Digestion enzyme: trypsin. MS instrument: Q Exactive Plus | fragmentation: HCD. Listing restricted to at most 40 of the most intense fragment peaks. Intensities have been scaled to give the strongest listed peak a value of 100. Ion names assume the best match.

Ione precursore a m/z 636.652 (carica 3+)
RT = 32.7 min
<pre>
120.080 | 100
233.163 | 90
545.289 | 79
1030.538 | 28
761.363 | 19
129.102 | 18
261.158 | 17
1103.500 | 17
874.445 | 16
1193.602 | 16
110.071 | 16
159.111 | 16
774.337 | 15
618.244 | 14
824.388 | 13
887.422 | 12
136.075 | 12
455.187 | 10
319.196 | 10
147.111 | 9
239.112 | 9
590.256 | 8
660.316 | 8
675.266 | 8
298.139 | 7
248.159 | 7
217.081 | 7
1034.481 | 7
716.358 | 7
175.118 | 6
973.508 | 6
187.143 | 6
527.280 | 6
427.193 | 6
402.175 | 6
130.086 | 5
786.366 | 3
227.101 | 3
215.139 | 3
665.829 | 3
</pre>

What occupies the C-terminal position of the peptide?
Residue: lysine (K).

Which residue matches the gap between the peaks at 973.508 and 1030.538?
Observed difference: 57.030. Matching residue: glycine (G). Residue mass: 57.021.

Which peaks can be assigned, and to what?
y1 +K (147.111), y2 +T (248.159), y3 +A (319.196), y5 +PE (545.289), y6 +D (660.316), y7 +T (761.363), y8 +I (874.445), y9 +V (973.508), y10 +G (1030.538), y11 +Y (1193.602), y12(2+) +H (665.829), y13(2+) +T (716.358), y15(2+) +TD (824.388), b2 +FI (261.158), b9 (1034.481), y1-H2O (129.102), y1-NH3 (130.086), y5-H2O (527.280), b14-H2O(2+) (786.366), a2 (233.163), internal IT-CO (187.143), internal IT (215.139), internal TD (217.081), internal PE (227.101), internal TH (239.112), internal PEA (298.139), internal THY (402.175), internal TDTH (455.187), imm. H (110.071), imm. F (120.080), imm. Y (136.075)

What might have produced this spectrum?
FITDTHYGVITDPEATK (prob. 0.99)